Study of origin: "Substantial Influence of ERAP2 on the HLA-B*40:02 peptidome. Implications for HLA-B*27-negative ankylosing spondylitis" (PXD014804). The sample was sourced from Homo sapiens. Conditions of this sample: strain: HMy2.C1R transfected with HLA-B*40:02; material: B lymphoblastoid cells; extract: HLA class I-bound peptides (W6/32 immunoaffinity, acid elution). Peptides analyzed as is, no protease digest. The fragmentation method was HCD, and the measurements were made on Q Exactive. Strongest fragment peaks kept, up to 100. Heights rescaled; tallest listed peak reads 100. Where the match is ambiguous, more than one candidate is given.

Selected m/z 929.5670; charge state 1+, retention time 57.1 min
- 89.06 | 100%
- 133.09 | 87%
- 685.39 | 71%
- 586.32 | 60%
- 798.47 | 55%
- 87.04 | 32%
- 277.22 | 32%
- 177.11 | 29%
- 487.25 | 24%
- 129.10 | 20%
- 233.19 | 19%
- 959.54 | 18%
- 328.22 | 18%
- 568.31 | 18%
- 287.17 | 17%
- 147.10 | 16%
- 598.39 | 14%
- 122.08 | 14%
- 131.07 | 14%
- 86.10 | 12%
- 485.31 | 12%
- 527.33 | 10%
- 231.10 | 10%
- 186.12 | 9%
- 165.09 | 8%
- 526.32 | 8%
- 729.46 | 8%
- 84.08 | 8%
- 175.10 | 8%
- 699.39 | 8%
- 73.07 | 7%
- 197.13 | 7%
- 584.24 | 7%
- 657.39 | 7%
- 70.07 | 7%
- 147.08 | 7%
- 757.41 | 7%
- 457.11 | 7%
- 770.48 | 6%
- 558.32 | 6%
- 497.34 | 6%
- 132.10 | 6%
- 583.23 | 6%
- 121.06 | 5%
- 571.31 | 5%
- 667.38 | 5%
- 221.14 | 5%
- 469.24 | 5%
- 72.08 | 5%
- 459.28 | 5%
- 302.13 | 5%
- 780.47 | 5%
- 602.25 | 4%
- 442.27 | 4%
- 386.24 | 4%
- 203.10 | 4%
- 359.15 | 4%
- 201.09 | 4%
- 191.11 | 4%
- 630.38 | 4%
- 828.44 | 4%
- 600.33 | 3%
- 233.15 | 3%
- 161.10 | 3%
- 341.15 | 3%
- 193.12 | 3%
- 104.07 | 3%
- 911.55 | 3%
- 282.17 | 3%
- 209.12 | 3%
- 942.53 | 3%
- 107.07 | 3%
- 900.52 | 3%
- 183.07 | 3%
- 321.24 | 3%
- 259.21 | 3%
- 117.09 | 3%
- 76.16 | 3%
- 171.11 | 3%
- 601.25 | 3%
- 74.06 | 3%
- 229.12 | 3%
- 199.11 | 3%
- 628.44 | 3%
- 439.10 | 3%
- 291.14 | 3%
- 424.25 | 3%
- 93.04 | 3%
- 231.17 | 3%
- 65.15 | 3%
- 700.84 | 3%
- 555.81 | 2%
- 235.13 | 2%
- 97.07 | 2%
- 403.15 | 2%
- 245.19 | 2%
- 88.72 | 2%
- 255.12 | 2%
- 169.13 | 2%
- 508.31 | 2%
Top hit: AETGKVVII
Posterior probability: 99%
Not ruled out: nothing close
Mods: none | Cleavages seen: 7 of 8 | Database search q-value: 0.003 | Source protein: Nuclear pore membrane glycoprotein 210 (NUP210, Q8TEM1) | Protein positions: 1147-1155 | Order not shown by the fragments: A1-E2
What each peak is:
72.08  immonium V
74.06  immonium T
84.08  immonium K-NH3
86.10  immonium L/I
132.10  y1
201.09  b2
245.19  y2
287.17  internal TGK
302.13  b3
341.15  b4-H2O
359.15  b4
386.24  internal TGKV
469.24  b5-H2O
487.25  b5
558.32  a6
568.31  b6-H2O
586.32  b6
628.44  y6
657.39  a7
667.38  b7-H2O
685.39  b7
770.48  a8
798.47  b8
911.55  p-H2O